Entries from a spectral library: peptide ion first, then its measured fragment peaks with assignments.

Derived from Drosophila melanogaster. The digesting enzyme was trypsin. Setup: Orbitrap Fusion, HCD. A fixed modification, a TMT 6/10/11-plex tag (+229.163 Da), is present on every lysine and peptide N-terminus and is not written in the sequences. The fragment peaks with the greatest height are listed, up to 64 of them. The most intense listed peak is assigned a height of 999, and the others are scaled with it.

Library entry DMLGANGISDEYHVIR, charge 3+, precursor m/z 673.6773
136.076/62 <imm. Y>
143.118/65
172.072/103 <int. NG>
175.119/218 <y1>
186.088/43 <int. AN>
203.066/56 <int. SD>
209.140/52 <int. HV-CO>
230.170/100 <whole tag>
237.135/72 <int. HV>
240.134/92
243.109/72 <int. GAN>
262.669/111 <y4++>
288.203/157 <y2>
301.130/69 <int. YH>
311.172/37
323.675/36
332.109/56 <int. SDE>
344.201/33 <y5++>
345.197/205 <b1>
368.193/49
376.276/35
387.272/220 <y3>
399.717/42 <y6-H2O++>
400.198/55 <int. YHV>
412.162/33 <int. EYH-H2O>
422.215/31
430.172/56 <int. EYH>
444.726/277
448.243/104 <a2>
476.238/423 <b2>
478.757/39
507.304/63 <y4-NH3>
509.752/63 <y8++>
524.331/292 <y4>
529.241/31 <int. EYHV>
545.200/42 <int. DEYH>
561.327/108 <a3>
589.322/457 <b3>
604.237/83
632.232/156
644.268/33
646.344/975 <b4>
687.395/327 <y5>
689.386/183 <a5>
703.306/38
717.381/659 <b5>
731.300/128
734.408/57
798.427/83 <y6-H2O>
803.429/58 <a6>
816.438/372 <y6>
831.425/308 <b6>
844.385/49
844.456/40
860.452/55 <a7>
870.436/48 <b7-H2O>
888.446/755 <b7>
931.465/252 <y7>
956.509/43
1000.486/54 <y8-H2O>
1001.475/50 <y8-NH3>
1018.497/999 <y8>
1131.581/65 <y9>
1188.603/88 <y10>
Reliability: 99%

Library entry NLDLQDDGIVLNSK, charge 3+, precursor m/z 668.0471
120.081/34
143.118/36
175.119/124
185.092/36
185.165/120 <int. IV-CO>
186.087/42
187.144/46
188.160/32
213.087/189
213.160/56 <int. IV>
215.139/39
228.134/34 <int. LN>
230.170/554 <whole tag>
231.061/35 <int. DD>
244.093/45 <int. QD>
248.181/79
269.124/100
270.108/87
287.135/175
288.082/62 <int. DDG>
299.192/70
343.207/62
344.213/81 <b1>
376.276/328 <y1>
380.156/74
398.167/186
457.297/119 <b2>
458.199/49
462.255/74
463.308/355 <y2>
475.226/240
477.323/41
559.341/35 <y3-H2O>
560.324/169 <y3-NH3>
563.303/71
572.324/704 <b3>
577.351/792 <y3>
588.310/185
591.298/627
645.331/32
661.445/54
673.407/109 <y4-NH3>
676.387/97
685.408/371 <b4>
689.358/500
690.435/547 <y4>
702.436/37
704.382/999
772.476/69 <y5-NH3>
789.503/344 <y5>
802.442/534
813.467/249 <b5>
901.510/174
916.462/120
928.494/134 <b6>
973.483/87
990.510/34
1043.521/202 <b7>
1073.547/52
1083.526/59 <b8-NH3>
1100.542/927 <b8>
1185.632/86 <a9>
1201.616/32
1213.626/161 <b9>
Reliability: 99%

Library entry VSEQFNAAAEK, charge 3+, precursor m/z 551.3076
120.081/461 <imm. F>
143.082/32 <int. AA>
158.093/29 <int. NA-CO>
173.092/22 <int. AE-CO>
186.088/48 <int. NA>
201.087/18 <int. AE>
217.097/25
230.170/180 <whole tag>
231.113/50
240.098/18
244.158/25 <y2-H2O++>
257.124/15 <int. NAA>
259.108/17
262.119/144 <int. FN>
264.155/21
288.134/37
301.244/33 <a1>
305.674/15
319.179/16
328.185/18
329.239/131 <b1>
333.156/26 <int. FNA>
337.190/52
342.145/20
370.203/58
376.276/414 <y1>
379.208/53
388.213/19
398.260/26 <b2-H2O>
410.724/29
416.271/130 <b2>
445.235/18
467.746/26
487.308/65 <y2-H2O>
494.259/18
494.750/23
503.264/244
505.319/496 <y2>
517.319/57 <a3>
527.303/34 <b3-H2O>
544.330/24
545.314/418 <b3>
558.346/24 <y3-H2O>
562.340/155
575.353/18
576.356/775 <y3>
627.367/19
645.378/133 <a4>
647.393/428 <y4>
655.362/114 <b4-H2O>
672.369/22
673.372/999 <b4>
718.431/154 <y5>
785.404/27
792.447/78 <a5>
802.434/19 <b5-H2O>
803.412/31 <b5-NH3>
820.441/303 <b5>
832.474/55 <y6>
837.468/15
906.490/23 <a6>
917.458/15 <b6-NH3>
934.485/136 <b6>
1005.522/36 <b7>
Reliability: 99%

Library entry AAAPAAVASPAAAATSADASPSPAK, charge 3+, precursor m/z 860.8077
141.102/86 <int. AP-CO>
159.076/38 <int. AS>
169.097/235 <int. AP>
175.119/52
185.092/72 <int. SP>
188.160/37
230.170/454 <whole tag>
240.134/422 <int. AAP>
242.114/42
248.181/56
256.129/121 <int. ASP>
272.686/68 <y3++>
273.212/46 <a1>
274.103/50 <int. SAD>
283.176/52
301.207/88 <b1>
306.189/50
311.171/217 <int. AAPA>
327.166/98 <int. ASPA>
329.182/50 <int. AVAS>
341.708/228
344.213/37
372.244/175 <b2>
376.275/416 <y1>
380.192/52
382.208/87 <int. PAAAA>
391.242/261
398.203/93
415.286/44 <a3>
426.760/248
443.281/505 <b3>
447.313/78 <y2>
451.230/49
461.271/117
469.240/67
470.276/142
509.797/66
540.334/41 <b4>
544.365/832 <y3>
545.317/41
554.321/104
611.371/313 <b5>
631.398/187 <y4>
641.382/45
654.413/61 <a6>
682.408/981 <b6>
710.440/48 <y5-H2O>
728.450/999 <y5>
752.442/84
753.482/42 <a7>
781.477/508 <b7>
815.483/321 <y6>
852.514/580 <b8>
886.520/208 <y7>
911.550/61 <a9>
921.536/216 <b9-H2O>
939.546/717 <b9>
1001.546/128 <y8>
1072.582/80 <y9>
1107.634/67 <b11>
1159.616/80 <y10>
1178.670/47 <b12>
1249.709/54 <b13>
1260.663/60 <y11>
Reliability: 99%

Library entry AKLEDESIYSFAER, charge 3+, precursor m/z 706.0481
120.081/295 <imm. F>
136.076/240 <imm. Y>
158.093/137 <y1-NH3>
175.119/851 <y1>
188.160/81
201.087/87 <int. AE>
230.170/958 <whole tag>
269.124/113
273.213/123 <a1>
287.135/116 <y2-NH3>
301.207/166 <b1>
315.739/149
329.736/154 <b2++>
358.172/117 <y3-NH3>
372.281/144
375.199/94 <y3>
376.276/221
436.802/126
450.800/239 <b4++>
472.321/93
508.313/937 <b5++>
522.267/114 <y4>
547.332/279
558.837/128
572.835/344 <b6++>
602.353/203
607.346/223 <b7-H2O++>
609.299/256 <y5>
616.351/768 <b7++>
635.343/110
658.896/176
659.397/191
663.888/123 <b8-H2O++>
664.389/126 <b8-H2O++ iso1>
672.893/397 <b8++>
673.395/478 <b8++ iso1>
700.380/151 <p-NH3+++>
754.425/164 <b9++>
754.926/289 <b9++ iso1>
772.363/398 <y6>
788.936/219 <b10-H2O++>
789.437/374 <b10-H2O++ iso1>
797.941/131 <b10++>
798.443/258
857.495/111
858.496/150
860.503/157
885.447/119 <y7>
908.973/120
944.491/176
971.503/119
972.481/217 <y8>
973.481/218 <y8 iso1>
979.508/161
980.009/722
981.514/999
1101.522/413 <y9>
1102.524/444 <y9 iso1>
1216.548/147 <y10>
1217.552/172 <y10 iso1>
1345.592/100 <y11>
1346.594/136 <y11 iso1>
1459.679/115
1806.903/114
Reliability: 99%